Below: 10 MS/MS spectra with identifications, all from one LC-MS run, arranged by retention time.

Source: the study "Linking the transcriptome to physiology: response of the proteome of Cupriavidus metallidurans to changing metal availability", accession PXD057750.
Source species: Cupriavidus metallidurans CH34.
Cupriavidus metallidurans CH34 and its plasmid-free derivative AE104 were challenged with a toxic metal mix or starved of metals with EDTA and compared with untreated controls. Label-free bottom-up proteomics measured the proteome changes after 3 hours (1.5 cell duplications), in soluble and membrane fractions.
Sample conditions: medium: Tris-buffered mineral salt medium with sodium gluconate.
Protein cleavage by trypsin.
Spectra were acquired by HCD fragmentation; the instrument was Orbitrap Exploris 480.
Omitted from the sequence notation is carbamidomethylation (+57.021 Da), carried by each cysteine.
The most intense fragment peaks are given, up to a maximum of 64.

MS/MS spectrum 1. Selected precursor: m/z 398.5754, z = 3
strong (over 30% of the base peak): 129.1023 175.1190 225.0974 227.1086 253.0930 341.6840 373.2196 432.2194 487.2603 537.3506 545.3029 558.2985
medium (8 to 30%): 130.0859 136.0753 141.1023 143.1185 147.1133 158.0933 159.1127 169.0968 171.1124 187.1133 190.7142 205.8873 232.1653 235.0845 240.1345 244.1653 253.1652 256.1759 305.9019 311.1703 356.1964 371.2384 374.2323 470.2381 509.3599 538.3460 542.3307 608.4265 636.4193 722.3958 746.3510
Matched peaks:
158.09	y1-NH3
175.12	y1
187.11	y3++
256.18	b2
356.20	y3-NH3
373.22	y3
470.24	y4-NH3
487.26	y4
537.35	b5
558.30	y5
608.43	a6
636.42	b6
Suggested sequence: VRPLAVANPTR (near certain)
Modified residues: none
Theoretical neutral mass: 1192.7040 Da
Precursor error: +0.3 ppm
Backbone bonds with an ion: 6 of 10

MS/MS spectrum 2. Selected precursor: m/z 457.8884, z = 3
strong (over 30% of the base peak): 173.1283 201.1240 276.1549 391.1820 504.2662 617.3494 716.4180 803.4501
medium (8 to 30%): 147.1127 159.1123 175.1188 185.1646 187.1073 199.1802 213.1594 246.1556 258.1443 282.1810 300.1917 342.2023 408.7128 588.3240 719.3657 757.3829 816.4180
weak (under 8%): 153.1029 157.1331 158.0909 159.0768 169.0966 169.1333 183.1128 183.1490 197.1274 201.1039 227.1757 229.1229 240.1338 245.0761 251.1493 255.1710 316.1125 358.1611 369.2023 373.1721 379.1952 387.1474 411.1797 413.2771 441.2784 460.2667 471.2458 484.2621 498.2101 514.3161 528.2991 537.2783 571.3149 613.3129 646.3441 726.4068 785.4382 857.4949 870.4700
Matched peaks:
158.09	y1-NH3
159.08	a2
175.12	y1
369.20	y3
613.31	y5
726.41	y6
Suggested sequence: GEGCEIIMIGHR (very likely)
Modified residues: only the fixed ones
Theoretical neutral mass: 1370.6435 Da
Precursor error: -0.1 ppm
Backbone bonds with an ion: 4 of 11
Looks chimeric with: ISVLIDEK, charge 2, m/z 458.77; its peaks: y1 147.11, b2 201.12, y2 276.15, b3 300.19, y3 391.18, b4 413.28, y4 504.27, y5 617.35, y6 716.42, y7 803.45

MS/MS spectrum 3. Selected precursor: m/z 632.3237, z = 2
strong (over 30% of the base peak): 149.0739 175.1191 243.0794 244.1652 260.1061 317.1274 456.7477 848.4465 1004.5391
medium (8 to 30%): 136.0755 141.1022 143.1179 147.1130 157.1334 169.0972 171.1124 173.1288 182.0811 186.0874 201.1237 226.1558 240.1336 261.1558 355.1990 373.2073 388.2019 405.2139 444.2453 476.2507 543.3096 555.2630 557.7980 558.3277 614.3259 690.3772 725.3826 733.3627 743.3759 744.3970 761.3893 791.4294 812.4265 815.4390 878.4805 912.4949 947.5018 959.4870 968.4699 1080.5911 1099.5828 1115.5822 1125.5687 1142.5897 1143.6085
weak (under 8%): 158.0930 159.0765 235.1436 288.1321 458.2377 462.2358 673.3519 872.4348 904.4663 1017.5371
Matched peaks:
143.12	internal VA-CO
147.11	y1
158.09	internal QG-CO
159.08	internal GT
171.11	internal VA
186.09	internal QG
226.16	y2-H2O
243.08	b2-NH3
244.17	y2
260.11	b2
317.13	b3
355.20	y3-H2O
373.21	y3
405.21	internal VGTF
444.25	y4
543.31	y5
557.80	y11-H2O++
673.35	y6-NH3
690.38	y6
791.43	y7
848.45	y8
1004.54	y10
1115.58	y11-NH3
Suggested sequence: MQGVGTFVAEPK (near certain)
Modified residues: none
Theoretical neutral mass: 1262.6329 Da
Precursor error: -0.0 ppm
Backbone bonds with an ion: 10 of 11

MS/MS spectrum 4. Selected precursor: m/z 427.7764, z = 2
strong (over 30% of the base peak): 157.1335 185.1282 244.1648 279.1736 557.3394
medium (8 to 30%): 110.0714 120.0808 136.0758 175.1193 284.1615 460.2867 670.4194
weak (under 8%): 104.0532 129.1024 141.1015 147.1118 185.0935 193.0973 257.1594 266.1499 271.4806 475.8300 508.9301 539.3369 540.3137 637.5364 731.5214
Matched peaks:
157.13	a2
175.12	y1
185.09	internal PS
185.13	b2
257.16	y2-NH3
266.15	internal PSV-H2O
279.17	y5++
284.16	internal PSV
460.29	y4
540.31	y5-NH3
557.34	y5
670.42	y6
Suggested sequence: ALLPSVVR (near certain)
Modified residues: none
Theoretical neutral mass: 853.5385 Da
Precursor error: -0.3 ppm
Backbone bonds with an ion: 4 of 7

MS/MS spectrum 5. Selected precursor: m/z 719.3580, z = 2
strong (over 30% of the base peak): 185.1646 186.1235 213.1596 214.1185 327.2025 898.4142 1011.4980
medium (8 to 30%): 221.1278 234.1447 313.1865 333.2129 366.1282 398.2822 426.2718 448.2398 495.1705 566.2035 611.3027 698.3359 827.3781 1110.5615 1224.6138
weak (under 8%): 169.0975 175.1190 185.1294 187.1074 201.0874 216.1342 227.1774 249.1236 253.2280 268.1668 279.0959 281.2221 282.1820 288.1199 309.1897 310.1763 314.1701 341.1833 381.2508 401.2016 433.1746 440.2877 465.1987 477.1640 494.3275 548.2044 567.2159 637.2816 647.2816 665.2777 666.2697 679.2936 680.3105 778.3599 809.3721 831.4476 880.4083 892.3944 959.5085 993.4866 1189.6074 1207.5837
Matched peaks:
175.12	y1
221.13	a2
249.12	b2
831.45	y7
959.51	y8
1189.61	y10
Suggested sequence: TFTEQLSAAWQR (very likely)
Modified residues: none
Theoretical neutral mass: 1436.7048 Da
Precursor error: -2.3 ppm
Backbone bonds with an ion: 4 of 11
Looks chimeric with: LVNVLAESYDVSK, charge 2, m/z 718.88; its peaks: b2 213.16, y2 234.14, b3 327.20, y3 333.21, b4 426.27, y4 448.24, y5 611.30, y6 698.34, y7 827.38, y8 898.41, y9 1011.50, y10 1110.56, y11 1224.61

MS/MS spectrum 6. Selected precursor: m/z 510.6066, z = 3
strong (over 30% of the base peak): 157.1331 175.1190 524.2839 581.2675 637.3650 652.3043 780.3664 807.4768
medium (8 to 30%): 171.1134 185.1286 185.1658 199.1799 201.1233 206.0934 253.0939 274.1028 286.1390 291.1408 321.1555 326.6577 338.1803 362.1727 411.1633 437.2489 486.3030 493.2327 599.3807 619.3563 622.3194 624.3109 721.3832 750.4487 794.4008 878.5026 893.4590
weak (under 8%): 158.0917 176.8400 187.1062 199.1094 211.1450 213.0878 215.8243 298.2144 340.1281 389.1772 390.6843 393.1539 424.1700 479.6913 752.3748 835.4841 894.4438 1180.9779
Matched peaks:
157.13	internal AL-CO
158.09	y1-NH3
171.11	internal LG
175.12	y1
185.13	internal AL
187.11	internal SV
201.12	internal LS
253.09	b2
274.10	internal DSA
291.14	b6++
321.16	y2-NH3
326.66	b7++
338.18	y2
340.13	b3
362.17	b8++
390.68	b9++
393.15	b4-H2O
411.16	b4
437.25	y3
524.28	y4
581.27	b6
619.36	y5-H2O
624.31	a7
637.37	y5
652.30	b7
750.45	y6
780.37	b9
807.48	y7
878.50	y8
893.46	b10
Suggested sequence: HDSALGAAGLLSVYR (near certain)
Modified residues: none
Theoretical neutral mass: 1528.7998 Da
Precursor error: -1.2 ppm
Backbone bonds with an ion: 12 of 14

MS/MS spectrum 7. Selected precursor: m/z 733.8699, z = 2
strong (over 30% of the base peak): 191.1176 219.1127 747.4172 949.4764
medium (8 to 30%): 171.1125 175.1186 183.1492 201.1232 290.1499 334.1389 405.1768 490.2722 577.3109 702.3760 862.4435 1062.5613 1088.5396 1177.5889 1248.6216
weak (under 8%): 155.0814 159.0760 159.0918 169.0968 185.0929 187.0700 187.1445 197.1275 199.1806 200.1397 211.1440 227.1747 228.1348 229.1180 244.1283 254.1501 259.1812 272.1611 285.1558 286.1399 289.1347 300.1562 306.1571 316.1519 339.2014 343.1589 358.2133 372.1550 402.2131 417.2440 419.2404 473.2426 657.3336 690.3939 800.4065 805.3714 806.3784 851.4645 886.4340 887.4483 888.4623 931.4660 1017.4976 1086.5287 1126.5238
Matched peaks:
159.08	internal SA
171.11	internal GI
175.12	y1
187.07	internal AD
191.12	a2
201.12	internal IS
219.11	b2
229.12	internal DI
254.15	internal ISA-H2O
272.16	internal ISA
286.14	internal DGI
289.13	y2-NH3
290.15	b3
300.16	internal ADI
306.16	y2
316.15	internal DIS
334.14	internal FAD
402.21	y3-NH3
405.18	b4
419.24	y3
577.31	y5
690.39	y6
747.42	y7
862.44	y8
931.47	y9-H2O
949.48	y9
1062.56	y10
1177.59	y11
1248.62	y12
Suggested sequence: AFADISDGISALMR (near certain)
Modified residues: none
Theoretical neutral mass: 1465.7235 Da
Precursor error: +1.2 ppm
Backbone bonds with an ion: 11 of 13

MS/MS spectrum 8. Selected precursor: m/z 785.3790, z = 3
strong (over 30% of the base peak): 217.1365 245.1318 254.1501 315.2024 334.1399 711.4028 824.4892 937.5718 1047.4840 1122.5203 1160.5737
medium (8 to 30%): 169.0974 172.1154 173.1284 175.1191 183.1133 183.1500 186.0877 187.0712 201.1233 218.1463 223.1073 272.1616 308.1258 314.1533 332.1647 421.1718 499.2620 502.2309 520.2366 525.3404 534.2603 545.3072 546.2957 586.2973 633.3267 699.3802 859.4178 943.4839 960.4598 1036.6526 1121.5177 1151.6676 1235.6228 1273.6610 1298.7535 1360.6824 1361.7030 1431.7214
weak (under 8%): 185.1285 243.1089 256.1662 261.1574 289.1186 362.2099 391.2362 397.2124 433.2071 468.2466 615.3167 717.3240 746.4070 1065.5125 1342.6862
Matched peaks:
217.14	a2
243.11	internal GAN
245.13	b2
261.16	y3
308.13	internal SYG
314.15	b3-H2O
332.16	b3
362.21	y4
499.26	y5
586.30	y6
699.38	y7
859.42	y8
960.46	y9
1047.48	y10
1160.57	y11
1273.66	y12
1342.69	y13-H2O
1360.68	y13
1431.72	y14
Suggested sequence: MLSYGANWASILSTCLSHTGGK (near certain)
Modified residues: only the fixed ones
Theoretical neutral mass: 2353.1195 Da
Precursor error: -1.8 ppm
Backbone bonds with an ion: 14 of 21
Looks chimeric with: LSAFDVILGEPIPAK, charge 2, m/z 785.45; its peaks: b2 201.12, b3 272.16, y3 315.20, y5 525.34, b5 534.26, b6 633.33, y7 711.40, b7 746.41, y8 824.49, y9 937.57, y11 1151.67

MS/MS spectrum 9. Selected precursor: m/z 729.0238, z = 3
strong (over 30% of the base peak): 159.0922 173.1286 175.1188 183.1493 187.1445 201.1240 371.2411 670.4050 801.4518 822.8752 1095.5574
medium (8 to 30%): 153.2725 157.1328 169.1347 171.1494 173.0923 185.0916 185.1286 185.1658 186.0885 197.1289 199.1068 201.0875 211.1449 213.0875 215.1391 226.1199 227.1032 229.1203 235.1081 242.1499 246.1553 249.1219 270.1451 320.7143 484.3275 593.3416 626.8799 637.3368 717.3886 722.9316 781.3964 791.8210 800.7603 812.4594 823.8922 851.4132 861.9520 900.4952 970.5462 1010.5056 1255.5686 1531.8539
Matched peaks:
159.09	imm(W)
175.12	y1
187.14	a2
197.13	b2-H2O
215.14	b2
371.24	y3
484.33	y4
637.34	b5
670.41	y5
801.45	y6
Suggested sequence: TLWHVQDEM[+15.9949]DLMWIPVR (very likely)
Modified residues: oxidation on M9
Theoretical neutral mass: 2184.0496 Da
Precursor error: -0.0 ppm
Backbone bonds with an ion: 7 of 16

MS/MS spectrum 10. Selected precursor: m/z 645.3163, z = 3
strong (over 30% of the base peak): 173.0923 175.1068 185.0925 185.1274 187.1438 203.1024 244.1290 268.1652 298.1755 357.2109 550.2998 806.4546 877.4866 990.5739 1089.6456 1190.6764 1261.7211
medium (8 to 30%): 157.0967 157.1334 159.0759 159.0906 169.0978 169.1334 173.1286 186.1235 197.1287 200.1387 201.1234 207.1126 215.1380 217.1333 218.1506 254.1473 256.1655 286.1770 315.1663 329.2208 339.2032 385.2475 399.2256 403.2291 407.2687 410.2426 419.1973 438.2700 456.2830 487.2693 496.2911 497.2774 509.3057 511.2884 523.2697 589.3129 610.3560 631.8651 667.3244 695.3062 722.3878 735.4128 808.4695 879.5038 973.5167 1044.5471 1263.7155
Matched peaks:
159.09	imm(W)
407.27	y3
419.20	b3
667.32	a5
695.31	b5
722.39	y5
Suggested sequence: RDFFETSTDIWELFK (very likely)
Modified residues: none
Theoretical neutral mass: 1932.9258 Da
Precursor error: +0.7 ppm
Backbone bonds with an ion: 4 of 14